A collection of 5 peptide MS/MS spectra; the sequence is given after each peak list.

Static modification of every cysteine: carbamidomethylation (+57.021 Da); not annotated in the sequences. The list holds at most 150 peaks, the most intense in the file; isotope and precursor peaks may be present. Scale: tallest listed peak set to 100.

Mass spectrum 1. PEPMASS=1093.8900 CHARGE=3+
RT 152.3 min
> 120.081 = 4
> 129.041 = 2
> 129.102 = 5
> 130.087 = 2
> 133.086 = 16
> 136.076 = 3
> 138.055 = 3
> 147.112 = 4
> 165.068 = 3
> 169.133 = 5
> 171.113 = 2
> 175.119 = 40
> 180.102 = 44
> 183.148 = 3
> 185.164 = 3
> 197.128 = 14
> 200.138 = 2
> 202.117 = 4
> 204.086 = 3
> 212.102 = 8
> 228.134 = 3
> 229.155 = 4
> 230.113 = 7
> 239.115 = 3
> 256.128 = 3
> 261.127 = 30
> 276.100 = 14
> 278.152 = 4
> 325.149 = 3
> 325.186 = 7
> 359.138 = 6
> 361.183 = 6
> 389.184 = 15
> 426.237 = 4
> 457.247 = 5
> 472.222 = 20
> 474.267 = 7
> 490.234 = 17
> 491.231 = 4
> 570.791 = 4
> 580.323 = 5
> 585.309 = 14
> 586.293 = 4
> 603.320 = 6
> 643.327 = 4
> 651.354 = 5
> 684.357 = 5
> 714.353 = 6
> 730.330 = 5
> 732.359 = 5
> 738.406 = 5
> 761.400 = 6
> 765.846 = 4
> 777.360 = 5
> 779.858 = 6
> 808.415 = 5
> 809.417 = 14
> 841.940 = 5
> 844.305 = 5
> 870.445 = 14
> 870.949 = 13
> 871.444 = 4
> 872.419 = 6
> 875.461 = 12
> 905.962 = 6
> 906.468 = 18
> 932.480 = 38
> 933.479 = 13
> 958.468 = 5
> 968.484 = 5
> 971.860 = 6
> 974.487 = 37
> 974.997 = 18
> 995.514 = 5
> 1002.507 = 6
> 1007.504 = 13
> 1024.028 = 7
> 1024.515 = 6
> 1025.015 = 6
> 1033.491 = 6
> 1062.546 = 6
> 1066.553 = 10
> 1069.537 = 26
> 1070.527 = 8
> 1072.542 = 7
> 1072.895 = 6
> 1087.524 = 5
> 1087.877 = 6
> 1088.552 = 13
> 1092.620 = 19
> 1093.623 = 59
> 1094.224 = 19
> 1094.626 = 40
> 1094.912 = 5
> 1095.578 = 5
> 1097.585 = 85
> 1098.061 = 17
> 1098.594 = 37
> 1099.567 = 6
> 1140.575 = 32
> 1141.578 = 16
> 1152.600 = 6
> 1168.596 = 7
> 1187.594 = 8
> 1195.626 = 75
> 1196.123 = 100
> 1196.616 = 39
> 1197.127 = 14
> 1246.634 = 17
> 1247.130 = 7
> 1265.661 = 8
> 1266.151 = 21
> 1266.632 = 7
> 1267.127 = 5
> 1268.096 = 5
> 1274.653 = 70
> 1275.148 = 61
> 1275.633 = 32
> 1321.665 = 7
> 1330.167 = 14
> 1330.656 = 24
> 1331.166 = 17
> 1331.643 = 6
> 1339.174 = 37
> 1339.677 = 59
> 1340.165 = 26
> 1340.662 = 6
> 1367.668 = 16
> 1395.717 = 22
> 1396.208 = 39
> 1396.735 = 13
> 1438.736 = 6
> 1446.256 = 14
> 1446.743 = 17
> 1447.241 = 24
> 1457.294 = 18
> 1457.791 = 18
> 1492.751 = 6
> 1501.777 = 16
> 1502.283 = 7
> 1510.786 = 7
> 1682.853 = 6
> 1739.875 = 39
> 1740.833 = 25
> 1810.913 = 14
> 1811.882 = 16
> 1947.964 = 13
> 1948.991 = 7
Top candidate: LM[Oxidation]QTLEGTPVFVHAGPFANIAHGNSSIIADR 99%
Mass error: -0.7 ppm
Measured neutral mass: 3278.648 Da
Ion assignments: 175.119 -> y(1), 361.183 -> y(3), 474.267 -> y(4), 875.461 -> y(8), 932.480 -> y(9), 1069.537 -> y(10), 1140.575 -> y(11), 570.791 -> y(11)^2, 684.357 -> y(13)^2, 1438.736 -> y(14), 1682.853 -> y(16), 841.940 -> y(16)^2, 1739.875 -> y(17), 870.445 -> y(17)^2, 1810.913 -> y(18), 905.962 -> y(18)^2, 1947.964 -> y(19), 974.487 -> y(19)^2, 1024.028 -> y(20)^2, 1195.626 -> y(23)^2, 1274.653 -> y(25)^2, 1339.174 -> y(26)^2, 1395.717 -> y(27)^2, 1446.256 -> y(28)^2, 261.127 -> b(2), 389.184 -> b(3), 490.234 -> b(4), 603.320 -> b(5), 732.359 -> b(6), 457.247 -> y(4)-NH3, 1088.552 -> y(21)-H2O^2, 1265.661 -> y(25)-H2O^2, 1266.151 -> y(25)-NH3^2, 1330.167 -> y(26)-H2O^2, 1501.777 -> y(29)-NH3^2, 197.128 -> b(2)-CH4SO, 325.186 -> b(3)-CH4SO, 426.237 -> b(4)-CH4SO, 472.222 -> b(4)-H2O, 585.309 -> b(5)-H2O, 586.293 -> b(5)-NH3, 714.353 -> b(6)-H2O, 872.419 -> b(8)-H2O, 1087.877 -> precursor-H2O^3, 200.138 -> int. NI-CO, 202.117 -> int. QT-CO, 212.102 -> int. QT-H2O, 228.134 -> int. NI, 230.113 -> int. QT, 256.128 -> int. GTP, 276.100 -> int. M[Oxidation]Q, 580.323 -> int. PVFVH, 120.081 -> Imm-F, 870.949 -> y(17)^2 13C, 871.444 -> y(17)^2 13C2, 933.479 -> y(9) 13C, 974.997 -> y(19)^2 13C, 1141.578 -> y(11) 13C, 1196.123 -> y(23)^2 13C, 1196.616 -> y(23)^2 13C2, 1197.127 -> y(23)^2 13C3, 1275.148 -> y(25)^2 13C, 1339.677 -> y(26)^2 13C, 1396.208 -> y(27)^2 13C, 1502.283 -> y(29)-NH3^2 13C

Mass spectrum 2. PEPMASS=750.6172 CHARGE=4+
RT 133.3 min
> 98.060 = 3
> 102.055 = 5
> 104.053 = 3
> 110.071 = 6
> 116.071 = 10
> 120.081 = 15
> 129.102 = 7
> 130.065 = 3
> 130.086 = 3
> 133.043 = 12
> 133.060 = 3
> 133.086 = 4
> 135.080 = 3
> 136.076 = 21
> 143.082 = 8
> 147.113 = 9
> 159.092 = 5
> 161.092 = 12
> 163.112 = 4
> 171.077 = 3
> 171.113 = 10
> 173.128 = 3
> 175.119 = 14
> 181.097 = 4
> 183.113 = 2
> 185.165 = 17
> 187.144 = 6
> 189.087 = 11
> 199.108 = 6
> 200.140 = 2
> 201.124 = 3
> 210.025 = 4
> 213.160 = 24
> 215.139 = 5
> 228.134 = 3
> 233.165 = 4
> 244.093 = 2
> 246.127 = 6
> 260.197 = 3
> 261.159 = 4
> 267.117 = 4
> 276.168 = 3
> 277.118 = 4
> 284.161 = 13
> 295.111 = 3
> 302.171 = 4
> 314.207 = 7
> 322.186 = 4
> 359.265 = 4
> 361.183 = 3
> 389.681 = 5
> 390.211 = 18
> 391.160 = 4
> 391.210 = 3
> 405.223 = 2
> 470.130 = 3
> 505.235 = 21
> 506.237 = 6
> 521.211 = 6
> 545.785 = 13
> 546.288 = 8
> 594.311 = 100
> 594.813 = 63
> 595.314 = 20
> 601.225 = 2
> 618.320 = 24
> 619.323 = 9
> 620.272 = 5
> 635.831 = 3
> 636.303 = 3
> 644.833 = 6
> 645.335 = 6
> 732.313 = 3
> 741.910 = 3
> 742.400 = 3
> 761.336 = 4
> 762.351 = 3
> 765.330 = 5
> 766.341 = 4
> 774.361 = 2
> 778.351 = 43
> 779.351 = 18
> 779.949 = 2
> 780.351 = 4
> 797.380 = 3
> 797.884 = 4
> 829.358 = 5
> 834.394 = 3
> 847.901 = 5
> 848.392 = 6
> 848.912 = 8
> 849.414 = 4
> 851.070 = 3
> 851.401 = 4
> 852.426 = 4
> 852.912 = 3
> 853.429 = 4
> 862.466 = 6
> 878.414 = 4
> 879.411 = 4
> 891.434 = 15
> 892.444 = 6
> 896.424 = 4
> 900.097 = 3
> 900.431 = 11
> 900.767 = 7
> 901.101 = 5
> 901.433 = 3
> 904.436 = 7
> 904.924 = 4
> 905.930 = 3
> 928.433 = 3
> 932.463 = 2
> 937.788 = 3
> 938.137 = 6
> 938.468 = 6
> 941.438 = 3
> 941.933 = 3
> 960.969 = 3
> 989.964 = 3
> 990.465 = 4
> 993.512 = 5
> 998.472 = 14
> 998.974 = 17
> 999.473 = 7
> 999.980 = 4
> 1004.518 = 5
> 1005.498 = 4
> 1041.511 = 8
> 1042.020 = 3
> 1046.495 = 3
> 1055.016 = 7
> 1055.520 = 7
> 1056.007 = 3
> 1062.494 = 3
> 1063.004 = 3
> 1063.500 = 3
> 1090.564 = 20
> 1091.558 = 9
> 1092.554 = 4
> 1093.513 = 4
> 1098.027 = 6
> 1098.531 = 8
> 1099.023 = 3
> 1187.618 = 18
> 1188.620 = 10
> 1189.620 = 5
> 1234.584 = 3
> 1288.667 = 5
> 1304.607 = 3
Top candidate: STIFENLANKADRDQYELLCLDNTR 99%
Mass error: -1.9 ppm
Measured neutral mass: 2998.440 Da
Ion assignments: 175.119 -> y(1), 276.168 -> y(2), 390.211 -> y(3), 505.235 -> y(4), 618.320 -> y(5), 778.351 -> y(6), 389.681 -> y(6)^2, 891.434 -> y(7), 1004.518 -> y(8), 941.438 -> y(15)^2, 1098.027 -> y(18)^2, 851.070 -> y(21)^3, 900.097 -> y(22)^3, 937.788 -> y(23)^3, 189.087 -> b(2), 302.171 -> b(3), 852.426 -> b(15)^2, 998.472 -> b(17)^2, 1055.016 -> b(18)^2, 171.077 -> b(2)-H2O, 284.161 -> b(3)-H2O, 989.964 -> b(17)-NH3^2, 1046.495 -> b(18)-NH3^2, 161.092 -> a(2), 391.160 -> int. FEN, 102.055 -> Imm-E, 120.081 -> Imm-F, 133.043 -> Imm-C(cam), 136.076 -> Imm-Y, 506.237 -> y(4) 13C, 619.323 -> y(5) 13C, 779.351 -> y(6) 13C, 780.351 -> y(6) 13C2, 851.401 -> y(21)^3 13C, 892.444 -> y(7) 13C, 941.933 -> y(15)^2 13C, 990.465 -> b(17)-NH3^2 13C, 998.974 -> b(17)^2 13C, 999.473 -> b(17)^2 13C2, 999.980 -> b(17)^2 13C3, 1055.520 -> b(18)^2 13C, 1098.531 -> y(18)^2 13C, 1099.023 -> y(18)^2 13C2

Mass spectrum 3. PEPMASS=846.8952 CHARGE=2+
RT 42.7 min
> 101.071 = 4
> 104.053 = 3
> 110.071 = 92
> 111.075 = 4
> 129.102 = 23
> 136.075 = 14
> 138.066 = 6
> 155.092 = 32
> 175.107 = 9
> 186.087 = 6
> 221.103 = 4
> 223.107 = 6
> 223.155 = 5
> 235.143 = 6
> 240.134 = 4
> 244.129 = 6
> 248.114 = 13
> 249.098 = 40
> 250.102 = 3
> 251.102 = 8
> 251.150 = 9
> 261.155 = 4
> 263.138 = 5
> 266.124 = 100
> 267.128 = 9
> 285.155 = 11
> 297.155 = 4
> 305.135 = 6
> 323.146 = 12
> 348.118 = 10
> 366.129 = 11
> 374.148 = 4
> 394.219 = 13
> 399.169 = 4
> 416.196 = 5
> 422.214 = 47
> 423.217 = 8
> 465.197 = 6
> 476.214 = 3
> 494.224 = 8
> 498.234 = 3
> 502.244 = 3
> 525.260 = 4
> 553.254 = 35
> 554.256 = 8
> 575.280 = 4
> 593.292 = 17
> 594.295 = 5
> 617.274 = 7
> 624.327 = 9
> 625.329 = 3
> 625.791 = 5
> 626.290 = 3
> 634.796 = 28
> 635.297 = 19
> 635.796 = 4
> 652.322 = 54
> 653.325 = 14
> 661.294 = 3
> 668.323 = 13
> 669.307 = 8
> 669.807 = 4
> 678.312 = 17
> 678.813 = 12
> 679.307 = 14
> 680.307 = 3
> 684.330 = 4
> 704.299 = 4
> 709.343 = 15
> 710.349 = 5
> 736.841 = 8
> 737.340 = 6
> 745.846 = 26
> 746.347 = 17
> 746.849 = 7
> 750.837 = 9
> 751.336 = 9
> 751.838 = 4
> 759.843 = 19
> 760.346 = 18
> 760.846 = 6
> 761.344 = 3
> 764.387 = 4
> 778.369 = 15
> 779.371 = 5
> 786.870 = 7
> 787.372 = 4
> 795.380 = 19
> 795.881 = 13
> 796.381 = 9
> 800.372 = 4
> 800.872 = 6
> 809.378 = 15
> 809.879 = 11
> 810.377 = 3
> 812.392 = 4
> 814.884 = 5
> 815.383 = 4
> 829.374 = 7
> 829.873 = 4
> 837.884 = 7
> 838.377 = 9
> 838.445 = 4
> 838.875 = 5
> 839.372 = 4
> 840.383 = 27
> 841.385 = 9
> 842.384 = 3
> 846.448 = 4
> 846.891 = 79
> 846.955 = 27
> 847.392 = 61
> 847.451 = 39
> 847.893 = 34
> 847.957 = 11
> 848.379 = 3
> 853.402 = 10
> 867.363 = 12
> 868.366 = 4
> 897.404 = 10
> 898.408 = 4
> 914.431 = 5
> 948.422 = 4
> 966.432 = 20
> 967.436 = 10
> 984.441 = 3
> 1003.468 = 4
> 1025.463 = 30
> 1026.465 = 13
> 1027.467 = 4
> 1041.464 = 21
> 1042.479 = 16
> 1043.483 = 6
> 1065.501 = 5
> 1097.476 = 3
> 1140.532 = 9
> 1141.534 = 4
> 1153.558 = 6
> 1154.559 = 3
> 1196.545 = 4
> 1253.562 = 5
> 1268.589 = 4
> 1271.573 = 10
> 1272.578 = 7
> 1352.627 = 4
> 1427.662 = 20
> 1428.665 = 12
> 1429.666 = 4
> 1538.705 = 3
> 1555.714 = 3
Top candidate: HQGVMVGMGQKDSYVG 99%
Mass error: -0.1 ppm
Measured neutral mass: 1691.776 Da
Ion assignments: 175.107 -> y(2), 668.323 -> y(6), 853.402 -> y(8), 984.441 -> y(9), 1041.464 -> y(10), 1140.532 -> y(11), 1271.573 -> y(12), 1427.662 -> y(14), 1555.714 -> y(15), 778.369 -> y(15)^2, 266.124 -> b(2), 323.146 -> b(3), 422.214 -> b(4), 553.254 -> b(5), 652.322 -> b(6), 709.343 -> b(7), 840.383 -> b(8), 897.404 -> b(9), 1025.463 -> b(10), 1153.558 -> b(11), 1268.589 -> b(12), 634.796 -> b(12)^2, 678.312 -> b(13)^2, 759.843 -> b(14)^2, 809.378 -> b(15)^2, 966.432 -> y(9)-H2O, 1253.562 -> y(12)-H2O, 1352.627 -> y(13)-H2O, 1538.705 -> y(15)-NH3, 248.114 -> b(2)-H2O, 249.098 -> b(2)-NH3, 305.135 -> b(3)-H2O, 625.791 -> b(12)-H2O^2, 669.307 -> b(13)-H2O^2, 750.837 -> b(14)-H2O^2, 751.336 -> b(14)-NH3^2, 800.372 -> b(15)-H2O^2, 800.872 -> b(15)-NH3^2, 394.219 -> a(4), 525.260 -> a(5), 624.327 -> a(6), 812.392 -> a(8), 837.884 -> precursor-H2O^2, 838.377 -> precursor-NH3^2, 846.891 -> precursor^2, 186.087 -> int. QG, 223.107 -> int. SY-CO, 235.143 -> int. YV-CO, 244.129 -> int. KD, 251.102 -> int. SY, 263.138 -> int. YV, 285.155 -> int. QGV, 348.118 -> int. DSY-H2O, 366.129 -> int. DSY, 374.148 -> int. GMGQ, 416.196 -> int. QGVM, 465.197 -> int. DSYV, 494.224 -> int. KDSY, 101.071 -> Imm-Q, 104.053 -> Imm-M, 110.071 -> Imm-H, 136.075 -> Imm-Y, 111.075 -> Imm-H 13C, 250.102 -> b(2)-NH3 13C, 267.128 -> b(2) 13C, 423.217 -> b(4) 13C, 554.256 -> b(5) 13C, 625.329 -> a(6) 13C, 626.290 -> b(12)-H2O^2 13C, 635.297 -> b(12)^2 13C, 635.796 -> b(12)^2 13C2, 653.325 -> b(6) 13C, 669.807 -> b(13)-H2O^2 13C, 678.813 -> b(13)^2 13C, 710.349 -> b(7) 13C, 751.838 -> b(14)-NH3^2 13C, 760.346 -> b(14)^2 13C, 760.846 -> b(14)^2 13C2, 761.344 -> b(14)^2 13C3, 809.879 -> b(15)^2 13C, 810.377 -> b(15)^2 13C2, 838.875 -> precursor-NH3^2 13C, 839.372 -> precursor-NH3^2 13C2, 841.385 -> b(8) 13C, 842.384 -> b(8) 13C2, 847.392 -> precursor^2 13C, 847.893 -> precursor^2 13C2, 898.408 -> b(9) 13C, 967.436 -> y(9)-H2O 13C, 1026.465 -> b(10) 13C, 1027.467 -> b(10) 13C2, 1141.534 -> y(11) 13C, 1154.559 -> b(11) 13C, 1272.578 -> y(12) 13C, 1428.665 -> y(14) 13C, 1429.666 -> y(14) 13C2

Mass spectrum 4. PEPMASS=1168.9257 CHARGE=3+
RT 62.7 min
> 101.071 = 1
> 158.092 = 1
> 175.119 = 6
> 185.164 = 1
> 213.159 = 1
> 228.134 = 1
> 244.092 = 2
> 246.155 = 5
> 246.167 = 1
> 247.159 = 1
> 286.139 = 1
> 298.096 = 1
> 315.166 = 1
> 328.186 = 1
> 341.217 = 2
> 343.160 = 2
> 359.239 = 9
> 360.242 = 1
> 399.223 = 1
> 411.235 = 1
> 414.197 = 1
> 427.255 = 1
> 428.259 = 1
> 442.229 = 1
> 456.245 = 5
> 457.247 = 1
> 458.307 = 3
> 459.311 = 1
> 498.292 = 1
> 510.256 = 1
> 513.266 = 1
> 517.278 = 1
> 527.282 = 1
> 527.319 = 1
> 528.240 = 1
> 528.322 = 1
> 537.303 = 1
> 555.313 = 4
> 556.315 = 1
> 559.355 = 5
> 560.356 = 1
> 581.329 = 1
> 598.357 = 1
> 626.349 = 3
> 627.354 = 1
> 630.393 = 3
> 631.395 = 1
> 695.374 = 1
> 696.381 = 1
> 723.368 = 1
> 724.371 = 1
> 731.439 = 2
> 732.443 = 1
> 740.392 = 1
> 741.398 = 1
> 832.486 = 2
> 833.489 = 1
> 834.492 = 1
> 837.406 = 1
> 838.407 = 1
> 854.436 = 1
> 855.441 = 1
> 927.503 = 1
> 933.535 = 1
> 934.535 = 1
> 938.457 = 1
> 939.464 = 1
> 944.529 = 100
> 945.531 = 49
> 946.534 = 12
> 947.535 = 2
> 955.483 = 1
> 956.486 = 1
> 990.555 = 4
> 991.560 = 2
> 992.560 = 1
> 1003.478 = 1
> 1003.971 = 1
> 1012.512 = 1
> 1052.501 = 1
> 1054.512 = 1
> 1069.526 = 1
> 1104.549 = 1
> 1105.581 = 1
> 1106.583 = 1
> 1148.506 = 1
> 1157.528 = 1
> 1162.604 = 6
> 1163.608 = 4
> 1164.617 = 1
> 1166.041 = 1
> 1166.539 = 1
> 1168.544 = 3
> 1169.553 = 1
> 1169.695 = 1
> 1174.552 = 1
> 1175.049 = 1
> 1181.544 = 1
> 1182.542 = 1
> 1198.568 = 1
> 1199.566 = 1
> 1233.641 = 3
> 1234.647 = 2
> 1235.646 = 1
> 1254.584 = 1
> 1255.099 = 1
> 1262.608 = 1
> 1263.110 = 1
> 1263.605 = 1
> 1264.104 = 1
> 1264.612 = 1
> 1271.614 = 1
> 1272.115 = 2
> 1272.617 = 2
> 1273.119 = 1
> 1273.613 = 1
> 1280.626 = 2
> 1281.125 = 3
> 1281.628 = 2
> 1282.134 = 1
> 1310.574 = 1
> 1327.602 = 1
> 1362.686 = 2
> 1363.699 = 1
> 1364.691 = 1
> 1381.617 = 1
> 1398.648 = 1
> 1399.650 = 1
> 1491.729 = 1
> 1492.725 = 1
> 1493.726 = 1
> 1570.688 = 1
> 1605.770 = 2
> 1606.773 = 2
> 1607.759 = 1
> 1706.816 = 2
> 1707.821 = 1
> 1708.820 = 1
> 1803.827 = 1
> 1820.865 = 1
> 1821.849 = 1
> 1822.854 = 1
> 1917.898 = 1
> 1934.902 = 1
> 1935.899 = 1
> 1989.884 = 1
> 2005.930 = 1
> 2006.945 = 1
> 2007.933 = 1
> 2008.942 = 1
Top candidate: [Acetyl]-KYKNIGAKLVQDVANNTNEEAGDGTTTATVLAR 90%
Mass error: -8.6 ppm
Measured neutral mass: 3503.755 Da
Ion assignments: 175.119 -> y(1), 246.155 -> y(2), 359.239 -> y(3), 458.307 -> y(4), 559.355 -> y(5), 630.393 -> y(6), 731.439 -> y(7), 832.486 -> y(8), 933.535 -> y(9), 990.555 -> y(10), 1105.581 -> y(11), 1162.604 -> y(12), 1233.641 -> y(13), 1362.686 -> y(14), 1491.729 -> y(15), 1605.770 -> y(16), 1706.816 -> y(17), 1820.865 -> y(18), 1934.902 -> y(19), 2005.930 -> y(20), 1003.478 -> y(20)^2, 1174.552 -> y(23)^2, 1280.626 -> y(25)^2, 158.092 -> y(1)-NH3, 1803.827 -> y(18)-NH3, 1166.041 -> y(23)-NH3^2, 1271.614 -> y(25)-H2O^2, 1272.115 -> y(25)-NH3^2, 244.092 -> int. AGD, 286.139 -> int. DVA, 341.217 -> int. LVQ, 343.160 -> int. VQD, 414.197 -> int. QDVA, 442.229 -> int. VQDV, 456.245 -> int. LVQD, 101.071 -> Imm-Q, 247.159 -> y(2) 13C, 360.242 -> y(3) 13C, 457.247 -> int. LVQD 13C, 459.311 -> y(4) 13C, 560.356 -> y(5) 13C, 631.395 -> y(6) 13C, 732.443 -> y(7) 13C, 833.489 -> y(8) 13C, 834.492 -> y(8) 13C2, 934.535 -> y(9) 13C, 991.560 -> y(10) 13C, 992.560 -> y(10) 13C2, 1003.971 -> y(20)^2 13C, 1106.583 -> y(11) 13C, 1163.608 -> y(12) 13C, 1164.617 -> y(12) 13C2, 1166.539 -> y(23)-NH3^2 13C, 1234.647 -> y(13) 13C, 1235.646 -> y(13) 13C2, 1272.617 -> y(25)-NH3^2 13C, 1273.119 -> y(25)-NH3^2 13C2, 1273.613 -> y(25)-NH3^2 13C3, 1281.125 -> y(25)^2 13C, 1281.628 -> y(25)^2 13C2, 1282.134 -> y(25)^2 13C3, 1363.699 -> y(14) 13C, 1364.691 -> y(14) 13C2, 1492.725 -> y(15) 13C, 1493.726 -> y(15) 13C2, 1606.773 -> y(16) 13C, 1707.821 -> y(17) 13C, 1708.820 -> y(17) 13C2, 1935.899 -> y(19) 13C, 2006.945 -> y(20) 13C, 2007.933 -> y(20) 13C2, 2008.942 -> y(20) 13C3

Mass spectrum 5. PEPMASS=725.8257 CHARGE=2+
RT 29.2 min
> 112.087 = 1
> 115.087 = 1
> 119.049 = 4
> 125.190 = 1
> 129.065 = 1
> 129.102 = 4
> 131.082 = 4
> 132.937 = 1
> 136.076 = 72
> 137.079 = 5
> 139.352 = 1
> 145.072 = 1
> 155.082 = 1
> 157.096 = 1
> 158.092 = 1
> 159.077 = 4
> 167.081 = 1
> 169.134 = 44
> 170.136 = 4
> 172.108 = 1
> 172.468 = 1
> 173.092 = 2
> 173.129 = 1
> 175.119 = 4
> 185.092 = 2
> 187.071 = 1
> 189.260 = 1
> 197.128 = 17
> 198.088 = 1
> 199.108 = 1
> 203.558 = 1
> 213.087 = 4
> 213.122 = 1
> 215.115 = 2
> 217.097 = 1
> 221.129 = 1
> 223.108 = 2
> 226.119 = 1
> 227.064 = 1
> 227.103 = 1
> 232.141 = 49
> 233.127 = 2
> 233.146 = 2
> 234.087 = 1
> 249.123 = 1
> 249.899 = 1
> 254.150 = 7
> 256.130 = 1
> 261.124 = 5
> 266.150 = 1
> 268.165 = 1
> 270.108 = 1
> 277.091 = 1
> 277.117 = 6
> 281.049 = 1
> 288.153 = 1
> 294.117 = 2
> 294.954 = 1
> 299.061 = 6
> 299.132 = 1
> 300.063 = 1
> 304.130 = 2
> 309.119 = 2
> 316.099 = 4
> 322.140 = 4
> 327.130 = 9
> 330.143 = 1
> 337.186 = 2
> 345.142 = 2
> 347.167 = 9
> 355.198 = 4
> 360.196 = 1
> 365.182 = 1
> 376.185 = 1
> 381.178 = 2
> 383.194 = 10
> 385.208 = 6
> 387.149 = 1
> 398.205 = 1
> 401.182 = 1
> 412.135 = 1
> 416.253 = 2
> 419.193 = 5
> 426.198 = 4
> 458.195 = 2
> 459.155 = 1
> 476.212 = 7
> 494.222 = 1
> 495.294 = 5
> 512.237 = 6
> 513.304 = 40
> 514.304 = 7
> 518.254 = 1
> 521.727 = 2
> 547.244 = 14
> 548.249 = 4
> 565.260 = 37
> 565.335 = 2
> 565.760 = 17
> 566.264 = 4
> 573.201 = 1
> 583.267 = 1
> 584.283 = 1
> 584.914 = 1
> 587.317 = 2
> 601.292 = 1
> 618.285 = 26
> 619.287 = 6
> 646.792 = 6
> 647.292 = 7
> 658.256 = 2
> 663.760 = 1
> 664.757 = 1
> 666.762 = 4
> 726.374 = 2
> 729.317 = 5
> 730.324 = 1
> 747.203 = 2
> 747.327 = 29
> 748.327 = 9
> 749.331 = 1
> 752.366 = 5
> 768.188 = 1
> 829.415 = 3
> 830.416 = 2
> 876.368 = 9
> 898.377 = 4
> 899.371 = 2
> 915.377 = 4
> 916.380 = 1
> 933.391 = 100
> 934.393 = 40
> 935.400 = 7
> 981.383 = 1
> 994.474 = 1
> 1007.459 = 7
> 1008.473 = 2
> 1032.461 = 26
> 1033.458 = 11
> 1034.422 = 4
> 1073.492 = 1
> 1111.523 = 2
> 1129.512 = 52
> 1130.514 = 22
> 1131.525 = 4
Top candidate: SAYPVGEEAAEDGR 99%
Mass error: -0.2 ppm
Measured neutral mass: 1449.637 Da
Ion assignments: 175.119 -> y(1), 232.141 -> y(2), 347.167 -> y(3), 476.212 -> y(4), 547.244 -> y(5), 618.285 -> y(6), 747.327 -> y(7), 876.368 -> y(8), 933.391 -> y(9), 1032.461 -> y(10), 1129.512 -> y(11), 565.260 -> y(11)^2, 646.792 -> y(12)^2, 159.077 -> b(2), 322.140 -> b(3), 419.193 -> b(4), 158.092 -> y(1)-NH3, 215.115 -> y(2)-NH3, 330.143 -> y(3)-NH3, 458.195 -> y(4)-H2O, 729.317 -> y(7)-H2O, 915.377 -> y(9)-H2O, 304.130 -> b(3)-H2O, 401.182 -> b(4)-H2O, 131.082 -> a(2), 129.102 -> int. VG-CO, 157.096 -> int. VG, 169.134 -> int. PV-CO, 187.071 -> int. GE, 197.128 -> int. PV, 233.127 -> int. YP-CO, 254.150 -> int. PVG, 261.124 -> int. YP, 383.194 -> int. PVGE, 387.149 -> int. GEEA, 512.237 -> int. PVGEE, 112.087 -> Imm-R-NH3, 136.076 -> Imm-Y, 137.079 -> Imm-Y 13C, 170.136 -> int. PV-CO 13C, 233.146 -> y(2) 13C, 548.249 -> y(5) 13C, 565.760 -> y(11)^2 13C, 566.264 -> y(11)^2 13C2, 619.287 -> y(6) 13C, 647.292 -> y(12)^2 13C, 730.324 -> y(7)-H2O 13C, 748.327 -> y(7) 13C, 749.331 -> y(7) 13C2, 916.380 -> y(9)-H2O 13C, 934.393 -> y(9) 13C, 935.400 -> y(9) 13C2, 1033.458 -> y(10) 13C, 1130.514 -> y(11) 13C, 1131.525 -> y(11) 13C2

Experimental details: Sampled organism(s): Homo sapiens. Precursor fragmentation: HCD.